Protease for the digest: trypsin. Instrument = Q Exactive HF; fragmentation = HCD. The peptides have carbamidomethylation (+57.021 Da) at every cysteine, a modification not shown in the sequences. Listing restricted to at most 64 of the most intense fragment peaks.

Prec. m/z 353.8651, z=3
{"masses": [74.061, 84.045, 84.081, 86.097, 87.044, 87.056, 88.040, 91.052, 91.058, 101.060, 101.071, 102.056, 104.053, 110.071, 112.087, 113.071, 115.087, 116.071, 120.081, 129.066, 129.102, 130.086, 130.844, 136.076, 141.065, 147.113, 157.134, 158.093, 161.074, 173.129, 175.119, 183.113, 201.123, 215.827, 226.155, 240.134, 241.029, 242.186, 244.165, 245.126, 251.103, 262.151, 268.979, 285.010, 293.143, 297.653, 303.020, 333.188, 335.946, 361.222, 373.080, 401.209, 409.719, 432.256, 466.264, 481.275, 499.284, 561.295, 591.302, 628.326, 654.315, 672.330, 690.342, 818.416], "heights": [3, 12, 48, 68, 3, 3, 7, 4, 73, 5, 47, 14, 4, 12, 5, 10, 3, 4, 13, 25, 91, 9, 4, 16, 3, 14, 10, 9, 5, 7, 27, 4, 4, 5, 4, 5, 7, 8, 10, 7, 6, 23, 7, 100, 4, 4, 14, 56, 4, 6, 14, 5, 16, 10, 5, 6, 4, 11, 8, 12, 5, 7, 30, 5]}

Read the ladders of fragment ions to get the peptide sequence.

The uncharged mass of the precursor at m/z 353.8651 (3+) is 1058.573 Da.

From the C-terminus, the y series, with water plus one proton (19.018) as its origin:
y1 175.119: +156.101 = R
y2 262.151: +87.032 = S
y3 333.188: +71.037 = A
y4 432.256: +99.068 = V
y5 561.295: +129.039 = E
y6 690.342: +129.047 = E
Remainder from the last y ion to MH+: 369.24 = a stretch that the mass alone does not identify

With a proton (1.007) as the starting point, the b ladder from the N-terminus reads:
b 129.066: +128.059 = a gap that fits Q, or A + G (order open)
b 499.284: +370.218 = a stretch that the mass alone does not identify
b 628.326: +129.042 = E

Joining the ladders at b 129.066 and y 690.342: 241.18 = a gap that fits K + L/I (order open)

That gives <gap 128.059><gap 241.18>EEVASR; these steps do not settle the rest.

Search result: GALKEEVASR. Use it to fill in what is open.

GA accounts for the 128.059 gap (calc. 128.059).
LK accounts for the 241.18 gap (calc. 241.179).
Its calculated mass is 1058.572 Da, and the precursor gives 1058.573.

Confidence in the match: 99%
Explained peaks:
  86.097 imm(L/I)
  333.188 y3
  84.081 imm(K-NH3)
  101.071 a2
  690.342 y6
  175.119 y1
  129.066 b2
  262.151 y2
  409.719 y7^2
  102.056 imm(E)
  628.326 b6
  84.045 imm(E-H2O)
  561.295 y5
  432.256 y4
  158.093 y1-NH3
  672.330 y6-H2O
  245.126 y2-NH3
  481.275 b5-H2O
  466.264 y8^2
  112.087 imm(R-NH3)
  401.209 y7-NH3^2
  499.284 b5